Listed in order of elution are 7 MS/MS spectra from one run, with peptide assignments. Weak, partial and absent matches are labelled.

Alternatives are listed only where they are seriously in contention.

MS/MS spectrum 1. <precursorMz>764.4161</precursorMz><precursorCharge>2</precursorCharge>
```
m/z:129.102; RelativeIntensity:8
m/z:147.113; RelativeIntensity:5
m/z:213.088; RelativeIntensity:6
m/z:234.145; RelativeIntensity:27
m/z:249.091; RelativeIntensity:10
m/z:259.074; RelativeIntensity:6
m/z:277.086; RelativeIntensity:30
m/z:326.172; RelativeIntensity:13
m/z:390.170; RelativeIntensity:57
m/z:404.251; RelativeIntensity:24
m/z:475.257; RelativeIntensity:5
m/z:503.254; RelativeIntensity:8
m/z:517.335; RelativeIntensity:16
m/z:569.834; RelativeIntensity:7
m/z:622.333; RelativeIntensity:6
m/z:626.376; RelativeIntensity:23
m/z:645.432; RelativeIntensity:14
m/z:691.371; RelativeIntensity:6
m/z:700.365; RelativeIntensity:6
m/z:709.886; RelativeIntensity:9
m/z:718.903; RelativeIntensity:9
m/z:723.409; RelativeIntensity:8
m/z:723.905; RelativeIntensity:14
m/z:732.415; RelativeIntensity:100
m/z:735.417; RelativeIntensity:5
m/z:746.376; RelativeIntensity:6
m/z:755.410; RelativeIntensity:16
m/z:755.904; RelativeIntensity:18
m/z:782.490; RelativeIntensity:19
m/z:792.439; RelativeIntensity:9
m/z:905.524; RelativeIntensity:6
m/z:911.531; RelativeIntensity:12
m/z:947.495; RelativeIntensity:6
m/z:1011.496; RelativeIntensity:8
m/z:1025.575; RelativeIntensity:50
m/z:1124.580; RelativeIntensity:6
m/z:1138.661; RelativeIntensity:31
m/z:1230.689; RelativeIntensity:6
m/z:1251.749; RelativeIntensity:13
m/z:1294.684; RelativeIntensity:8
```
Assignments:
  147.113 y(1)
  234.145 y(2)
  404.251 y(4)
  517.335 y(5)
  645.432 y(6)
  782.490 y(7)
  911.531 y(8)
  1025.575 y(9)
  1138.661 y(10)
  569.834 y(10) 2+
  1251.749 y(11)
  626.376 y(11) 2+
  277.086 b(2)
  390.170 b(3)
  503.254 b(4)
  1011.496 b(8)
  1124.580 b(9)
  1294.684 b(11)
  129.102 y(1)-H2O
  213.088 b(2)-CH4SO
  259.074 b(2)-H2O
  326.172 b(3)-CH4SO
  947.495 b(8)-CH4SO
  1230.689 b(11)-CH4SO
  249.091 a(2)
  475.257 a(4)
  732.415 precursor-CH4SO 2+
  755.410 precursor-H2O 2+
  755.904 precursor-NH3 2+
Likeliest peptide: M(ox)ELINEHKIGISK (confidence 99%)
Chemical formula: C66H114N18O21S; Protein match: Rubrerythrin (MMP1136, Q6LY55); Position in protein: 1-13

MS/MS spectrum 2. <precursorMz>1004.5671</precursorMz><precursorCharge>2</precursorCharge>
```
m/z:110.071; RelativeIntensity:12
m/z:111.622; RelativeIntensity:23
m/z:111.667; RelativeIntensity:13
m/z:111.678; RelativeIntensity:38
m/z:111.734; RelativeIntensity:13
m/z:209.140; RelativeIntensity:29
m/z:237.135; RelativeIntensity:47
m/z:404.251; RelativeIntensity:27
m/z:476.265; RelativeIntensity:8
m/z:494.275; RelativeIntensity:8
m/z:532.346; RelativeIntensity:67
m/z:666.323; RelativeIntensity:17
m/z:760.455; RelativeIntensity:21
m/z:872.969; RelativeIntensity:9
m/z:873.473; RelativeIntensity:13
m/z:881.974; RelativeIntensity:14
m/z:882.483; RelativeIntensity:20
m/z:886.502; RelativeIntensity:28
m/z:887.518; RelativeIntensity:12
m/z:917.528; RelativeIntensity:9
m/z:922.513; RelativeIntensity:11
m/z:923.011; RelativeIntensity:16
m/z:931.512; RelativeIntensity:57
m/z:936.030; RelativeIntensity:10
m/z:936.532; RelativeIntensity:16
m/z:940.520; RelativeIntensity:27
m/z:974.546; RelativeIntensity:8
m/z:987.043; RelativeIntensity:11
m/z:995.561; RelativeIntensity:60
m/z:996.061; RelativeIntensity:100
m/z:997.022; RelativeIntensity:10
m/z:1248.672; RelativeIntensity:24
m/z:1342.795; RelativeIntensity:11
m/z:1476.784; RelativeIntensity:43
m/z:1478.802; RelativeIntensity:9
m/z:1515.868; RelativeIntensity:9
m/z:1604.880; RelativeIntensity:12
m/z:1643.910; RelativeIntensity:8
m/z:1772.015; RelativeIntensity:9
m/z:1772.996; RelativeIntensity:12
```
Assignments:
  404.251 y(4)
  532.346 y(5)
  760.455 y(7)
  974.546 y(9)
  1643.910 y(15)
  886.502 y(16) 2+
  936.030 y(17) 2+
  237.135 b(2)
  494.275 b(4)
  666.323 b(6)
  1248.672 b(11)
  1476.784 b(13)
  1604.880 b(14)
  881.974 b(16) 2+
  931.512 b(17) 2+
  476.265 b(4)-H2O
  872.969 b(16)-H2O 2+
  873.473 b(16)-NH3 2+
  922.513 b(17)-H2O 2+
  209.140 a(2)
  995.561 precursor-H2O 2+
  996.061 precursor-NH3 2+
  110.071 imm(H)
  882.483 b(16) 2+ isotope
  923.011 b(17)-H2O 2+ isotope
  936.532 y(17) 2+ isotope
Likeliest peptide: HVKEGDVLRVDLDKGTVK (confidence 99%)
Chemical formula: C87H150N26O28; Protein match: 3-isopropylmalate dehydratase small subunit (leuD, Q6M0Y2); Position in protein: 113-130

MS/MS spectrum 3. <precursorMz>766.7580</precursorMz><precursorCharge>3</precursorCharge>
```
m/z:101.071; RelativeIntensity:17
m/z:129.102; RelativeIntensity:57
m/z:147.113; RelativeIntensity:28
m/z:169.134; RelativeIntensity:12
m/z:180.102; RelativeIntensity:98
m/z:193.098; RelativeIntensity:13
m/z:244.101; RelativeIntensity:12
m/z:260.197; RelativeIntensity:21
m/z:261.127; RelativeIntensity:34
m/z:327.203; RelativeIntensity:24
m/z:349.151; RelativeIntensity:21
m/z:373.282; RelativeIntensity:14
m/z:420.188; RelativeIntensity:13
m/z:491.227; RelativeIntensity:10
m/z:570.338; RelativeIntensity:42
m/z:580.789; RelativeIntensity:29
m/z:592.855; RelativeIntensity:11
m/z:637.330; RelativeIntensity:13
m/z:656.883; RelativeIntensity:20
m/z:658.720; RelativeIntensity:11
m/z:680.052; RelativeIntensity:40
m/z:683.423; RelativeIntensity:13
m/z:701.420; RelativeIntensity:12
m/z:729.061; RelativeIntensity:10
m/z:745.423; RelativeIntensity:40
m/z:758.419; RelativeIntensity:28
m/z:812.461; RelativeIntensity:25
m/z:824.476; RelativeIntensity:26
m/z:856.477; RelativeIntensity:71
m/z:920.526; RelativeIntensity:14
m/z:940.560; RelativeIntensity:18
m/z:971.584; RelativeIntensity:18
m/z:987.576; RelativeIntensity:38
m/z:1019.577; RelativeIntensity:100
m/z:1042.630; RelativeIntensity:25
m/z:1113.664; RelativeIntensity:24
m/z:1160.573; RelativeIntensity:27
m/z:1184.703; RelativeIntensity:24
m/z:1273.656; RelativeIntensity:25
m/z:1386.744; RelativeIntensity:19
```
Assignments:
  570.338 y(5)
  683.423 y(6)
  812.461 y(7)
  940.560 y(8)
  856.477 y(15) 2+
  920.526 y(16) 2+
  1019.577 y(18) 2+
  680.052 y(18) 3+
  729.061 y(19) 3+
  261.127 b(2)
  824.476 y(15)-CH4SO 2+
  987.576 y(18)-CH4SO 2+
  745.423 precursor-CH4SO 3+
  327.203 int PTK
  101.071 imm(Q)
Likeliest peptide: LM(ox)PTKPLVM(ox)ESVKEIPQLGR (confidence 90%)
Chemical formula: C101H176N26O30S2; Protein match: Elongation factor 1-alpha (tuf, Q6LXI1); Position in protein: 386-405

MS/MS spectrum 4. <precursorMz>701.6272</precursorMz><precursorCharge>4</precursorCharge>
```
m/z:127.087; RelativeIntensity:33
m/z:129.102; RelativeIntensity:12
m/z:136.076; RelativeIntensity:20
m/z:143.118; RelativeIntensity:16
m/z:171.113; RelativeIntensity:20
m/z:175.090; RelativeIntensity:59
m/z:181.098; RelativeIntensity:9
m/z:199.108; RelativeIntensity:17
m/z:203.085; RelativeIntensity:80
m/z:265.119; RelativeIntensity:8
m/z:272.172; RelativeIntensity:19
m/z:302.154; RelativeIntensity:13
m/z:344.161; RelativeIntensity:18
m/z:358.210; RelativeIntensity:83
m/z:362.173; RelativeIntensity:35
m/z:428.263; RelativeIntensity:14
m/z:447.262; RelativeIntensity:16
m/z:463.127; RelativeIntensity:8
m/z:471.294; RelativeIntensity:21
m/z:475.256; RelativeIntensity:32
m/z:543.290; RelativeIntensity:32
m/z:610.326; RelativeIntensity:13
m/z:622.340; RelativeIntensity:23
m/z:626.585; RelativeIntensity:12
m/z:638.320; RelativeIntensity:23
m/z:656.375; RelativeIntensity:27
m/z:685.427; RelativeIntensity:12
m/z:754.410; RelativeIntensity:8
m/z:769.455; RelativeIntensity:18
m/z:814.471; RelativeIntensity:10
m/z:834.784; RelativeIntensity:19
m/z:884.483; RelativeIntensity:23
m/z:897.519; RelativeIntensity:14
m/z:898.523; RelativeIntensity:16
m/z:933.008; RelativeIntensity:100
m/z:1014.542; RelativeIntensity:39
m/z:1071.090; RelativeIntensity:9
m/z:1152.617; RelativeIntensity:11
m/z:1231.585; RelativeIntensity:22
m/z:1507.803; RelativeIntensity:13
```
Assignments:
  358.210 y(4)
  471.294 y(5)
  685.427 y(7)
  814.471 y(8)
  884.483 y(16) 2+
  933.008 y(17) 2+
  622.340 y(17) 3+
  1014.542 y(18) 2+
  1071.090 y(19) 2+
  1152.617 y(20) 2+
  834.784 y(22) 3+
  203.085 b(2)
  302.154 b(3)
  129.102 y(1)-H2O
  175.090 a(2)
  171.113 int PT-CO
  181.098 int PT-H2O
  199.108 int PT
  265.119 int TY
  344.161 int PTY-H2O
  362.173 int PTY
  475.256 int PTYI
  638.320 int PTYIY
  136.076 imm(Y)
Likeliest peptide: AMVPTYIYPPDNKKEEIETILPGGK (confidence 90%)
Chemical formula: C128H203N29O39S; Protein match: Flavoprotein related protein (MMP1167, Q6LY26); Position in protein: 117-141

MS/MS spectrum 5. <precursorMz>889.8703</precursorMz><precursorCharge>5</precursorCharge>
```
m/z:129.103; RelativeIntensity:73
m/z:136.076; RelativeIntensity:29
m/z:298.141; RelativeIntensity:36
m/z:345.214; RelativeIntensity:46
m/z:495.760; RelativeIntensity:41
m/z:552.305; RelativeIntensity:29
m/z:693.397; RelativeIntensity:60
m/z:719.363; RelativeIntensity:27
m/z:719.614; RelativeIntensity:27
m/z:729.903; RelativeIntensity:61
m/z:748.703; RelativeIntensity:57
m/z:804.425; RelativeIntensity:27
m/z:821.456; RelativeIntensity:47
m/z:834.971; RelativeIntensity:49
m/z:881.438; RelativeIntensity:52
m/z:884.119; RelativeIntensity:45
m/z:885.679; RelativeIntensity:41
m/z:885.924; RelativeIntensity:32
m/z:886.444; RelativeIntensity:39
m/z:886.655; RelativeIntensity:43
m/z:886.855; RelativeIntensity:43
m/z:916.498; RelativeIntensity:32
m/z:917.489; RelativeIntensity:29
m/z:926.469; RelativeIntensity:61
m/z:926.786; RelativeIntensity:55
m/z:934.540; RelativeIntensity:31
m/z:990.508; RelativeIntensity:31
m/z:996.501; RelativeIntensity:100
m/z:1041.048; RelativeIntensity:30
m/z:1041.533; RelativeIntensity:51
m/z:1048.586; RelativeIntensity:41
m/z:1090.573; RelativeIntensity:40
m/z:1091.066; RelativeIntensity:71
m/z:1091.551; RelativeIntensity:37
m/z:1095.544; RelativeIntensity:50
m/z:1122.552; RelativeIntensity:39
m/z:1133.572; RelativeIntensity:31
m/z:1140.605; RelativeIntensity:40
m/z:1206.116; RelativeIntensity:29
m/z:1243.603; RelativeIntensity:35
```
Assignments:
  345.214 y(3)
  693.397 y(6)
  821.456 y(7)
  934.540 y(8)
  1048.586 y(9)
  729.903 y(13) 2+
  834.971 y(15) 2+
  916.498 y(16) 2+
  990.508 b(10)
  495.760 b(10) 2+
  552.305 b(11) 2+
  1122.552 b(21) 2+
  748.703 b(21) 3+
  1243.603 b(23) 2+
  926.469 b(25) 3+
  996.501 b(27) 3+
  1095.544 b(30) 3+
  129.103 y(1)-H2O
  804.425 y(7)-NH3
  298.141 int PAE
  136.076 imm(Y)
Likeliest peptide: TGRPGAVHVDLPKDVQDDDLDLEKYPIPAEINLQGYKPTK (confidence 90%)
Chemical formula: C198H314N52O64; Protein match: Acetolactate synthase (ilvB, Q6LZH8); Position in protein: 147-186

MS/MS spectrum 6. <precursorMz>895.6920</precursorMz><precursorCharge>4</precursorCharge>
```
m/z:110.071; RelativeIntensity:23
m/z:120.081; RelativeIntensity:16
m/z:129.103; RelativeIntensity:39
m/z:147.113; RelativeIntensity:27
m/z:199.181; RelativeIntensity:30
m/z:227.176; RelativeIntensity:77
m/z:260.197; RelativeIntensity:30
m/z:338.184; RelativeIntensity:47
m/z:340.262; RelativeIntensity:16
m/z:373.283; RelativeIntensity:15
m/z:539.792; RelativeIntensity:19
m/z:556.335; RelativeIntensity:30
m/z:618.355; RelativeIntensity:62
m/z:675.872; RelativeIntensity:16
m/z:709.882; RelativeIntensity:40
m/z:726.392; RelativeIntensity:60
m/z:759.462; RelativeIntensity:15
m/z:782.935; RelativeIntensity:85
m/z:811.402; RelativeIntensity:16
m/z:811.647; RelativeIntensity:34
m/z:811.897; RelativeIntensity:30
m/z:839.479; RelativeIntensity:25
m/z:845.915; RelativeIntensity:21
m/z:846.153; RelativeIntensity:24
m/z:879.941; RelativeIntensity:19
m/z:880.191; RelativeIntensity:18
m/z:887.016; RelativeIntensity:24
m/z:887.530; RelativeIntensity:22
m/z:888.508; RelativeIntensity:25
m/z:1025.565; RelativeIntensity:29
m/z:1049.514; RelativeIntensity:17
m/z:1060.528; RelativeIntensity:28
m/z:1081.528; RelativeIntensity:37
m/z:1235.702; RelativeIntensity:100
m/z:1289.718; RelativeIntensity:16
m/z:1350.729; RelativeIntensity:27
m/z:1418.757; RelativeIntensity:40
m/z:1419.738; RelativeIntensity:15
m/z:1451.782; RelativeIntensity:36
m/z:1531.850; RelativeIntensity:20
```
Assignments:
  539.792 y(10) 2+
  1081.528 y(28) 3+
  338.184 b(3)
  110.071 imm(H)
  120.081 imm(F)
Likeliest peptide: TVHPPLEEM(ox)DFVEDYARDLVEPLNGAKEGHR (confidence 60%)
Further peaks fit a co-eluting peptide: ILITDPLHESAVEILK, charge 2, m/z 896.02; its peaks: y(1) 147.113, b(2) 227.176, y(2) 260.197, b(3) 340.262, y(3) 373.283, b(5) 556.335, y(7) 759.462, y(8) 888.508, y(9) 1025.565, y(11) 1235.702, b(12) 1289.718, y(12) 1350.729, b(13) 1418.757, y(13) 1451.782

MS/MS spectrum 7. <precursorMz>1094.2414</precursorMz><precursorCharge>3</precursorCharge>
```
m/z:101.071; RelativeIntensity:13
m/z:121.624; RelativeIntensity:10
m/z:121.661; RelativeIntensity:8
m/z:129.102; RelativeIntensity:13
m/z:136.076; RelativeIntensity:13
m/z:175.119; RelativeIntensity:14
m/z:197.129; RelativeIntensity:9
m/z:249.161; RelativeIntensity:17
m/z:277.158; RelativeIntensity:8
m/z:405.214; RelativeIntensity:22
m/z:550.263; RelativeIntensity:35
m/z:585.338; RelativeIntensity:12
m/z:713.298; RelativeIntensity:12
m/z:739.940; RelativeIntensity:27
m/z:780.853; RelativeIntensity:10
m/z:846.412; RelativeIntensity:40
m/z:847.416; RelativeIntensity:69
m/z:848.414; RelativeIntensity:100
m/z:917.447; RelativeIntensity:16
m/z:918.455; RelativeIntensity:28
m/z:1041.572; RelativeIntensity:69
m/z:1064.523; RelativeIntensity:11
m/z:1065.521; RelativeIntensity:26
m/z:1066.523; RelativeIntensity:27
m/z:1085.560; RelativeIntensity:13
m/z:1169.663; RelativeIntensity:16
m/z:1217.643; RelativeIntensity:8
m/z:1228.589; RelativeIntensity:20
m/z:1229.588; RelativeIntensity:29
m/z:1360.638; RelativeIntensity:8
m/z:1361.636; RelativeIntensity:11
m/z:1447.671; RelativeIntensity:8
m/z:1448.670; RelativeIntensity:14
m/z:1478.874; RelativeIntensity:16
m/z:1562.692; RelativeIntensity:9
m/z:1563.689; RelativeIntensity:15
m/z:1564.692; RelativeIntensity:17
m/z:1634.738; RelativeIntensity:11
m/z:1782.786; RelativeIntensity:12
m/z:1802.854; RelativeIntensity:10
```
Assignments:
  175.119 y(1)
  1041.572 y(10)
  1169.663 y(11)
  585.338 y(11) 2+
  1478.874 y(14)
  739.940 y(14) 2+
  848.414 b(7)
  780.853 b(13) 2+
  713.298 int PEELED
Likeliest peptide: MRGNFEIPEELEDIEPVIKPGAEVINVSR (confidence 30%) / MRGNFEIPEELEDIEPVLKPGAEVINVSR (confidence 30%)
These differ only by I and L, which have the same mass.

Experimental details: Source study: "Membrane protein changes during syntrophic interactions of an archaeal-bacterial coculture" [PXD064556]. The study's record names Nitratidesulfovibrio vulgaris str. Hildenborough and Methanococcus maripaludis S2. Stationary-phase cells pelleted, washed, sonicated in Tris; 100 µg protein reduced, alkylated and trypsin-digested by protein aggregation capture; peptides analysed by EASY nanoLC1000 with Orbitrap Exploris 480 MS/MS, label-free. Sample conditions: treatment: monoculture; material: whole cells; medium: CCMA medium, anaerobic, 37 °C; time: stationary phase. Protease used: trypsin. The spectra come from Orbitrap Exploris 480, and fragmentation was by HCD.